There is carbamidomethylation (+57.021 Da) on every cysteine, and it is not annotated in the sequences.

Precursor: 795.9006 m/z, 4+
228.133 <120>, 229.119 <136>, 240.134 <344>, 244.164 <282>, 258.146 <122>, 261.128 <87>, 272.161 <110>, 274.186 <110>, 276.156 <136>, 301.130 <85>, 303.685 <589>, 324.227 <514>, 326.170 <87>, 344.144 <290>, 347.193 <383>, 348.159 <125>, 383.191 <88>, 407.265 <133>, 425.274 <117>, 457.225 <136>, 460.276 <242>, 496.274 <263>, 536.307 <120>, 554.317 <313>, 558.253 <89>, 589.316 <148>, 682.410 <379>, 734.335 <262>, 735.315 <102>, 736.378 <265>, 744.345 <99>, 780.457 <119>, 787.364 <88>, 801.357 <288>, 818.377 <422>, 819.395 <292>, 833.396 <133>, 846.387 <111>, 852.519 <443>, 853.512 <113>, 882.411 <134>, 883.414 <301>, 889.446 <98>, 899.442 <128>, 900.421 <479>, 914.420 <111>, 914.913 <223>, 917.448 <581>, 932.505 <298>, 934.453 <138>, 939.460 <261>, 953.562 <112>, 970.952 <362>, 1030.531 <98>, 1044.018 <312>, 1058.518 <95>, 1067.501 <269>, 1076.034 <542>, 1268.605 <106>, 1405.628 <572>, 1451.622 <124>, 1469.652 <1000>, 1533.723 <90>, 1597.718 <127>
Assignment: SLM[Oxidation]INWGVIPILTEKPASTDDM[Oxidation]FEIAEK
Reliability: confident
Modifications: oxidation on M3 and oxidation on M22; Chemical formula: C142H226N32O46S2; Share of listed intensity explained: 58%; Bond coverage: 14 of 27; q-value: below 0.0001; Source protein: Pyruvate kinase (pyk, A0AAX1K3G1); Protein's organism: Streptococcus mutans; Measured neutral mass: 3179.573 Da; Order taken from the database: S1-M3, I4-G7, P10-I11, T13-E14, P16-D21, E27-K28
Matched peaks:
internal IN: 228.133
y2-H2O: 258.146
y2: 276.156
internal NW: 301.130
internal IPI: 324.227
y3: 347.193
b3: 348.159
internal PILT: 425.274
y4: 460.276
internal PILTE: 554.317
b5-NH3: 558.253
y5: 589.316
internal PILTEK: 682.410
y13++: 735.315
y6: 736.378
b6-NH3: 744.345
b7-NH3: 801.357
b7: 818.377
y16-CH4SO++: 882.411
y7: 883.414
b8-H2O: 899.442
b8-NH3: 900.421
y16++: 914.420
b8: 917.448
y17++: 970.952
b9: 1030.531
y19-CH4SO++: 1044.018
y19-NH3++: 1067.501
y19++: 1076.034
y13-H2O: 1451.622
y13: 1469.652
y14-CH4SO: 1533.723
y14: 1597.718

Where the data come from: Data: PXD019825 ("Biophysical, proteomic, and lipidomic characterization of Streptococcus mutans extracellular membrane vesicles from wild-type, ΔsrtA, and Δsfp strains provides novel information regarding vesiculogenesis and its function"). The specimen is from Streptococcus mutans serotype C. The peptides result from digestion with trypsin. Recorded on Q Exactive HF.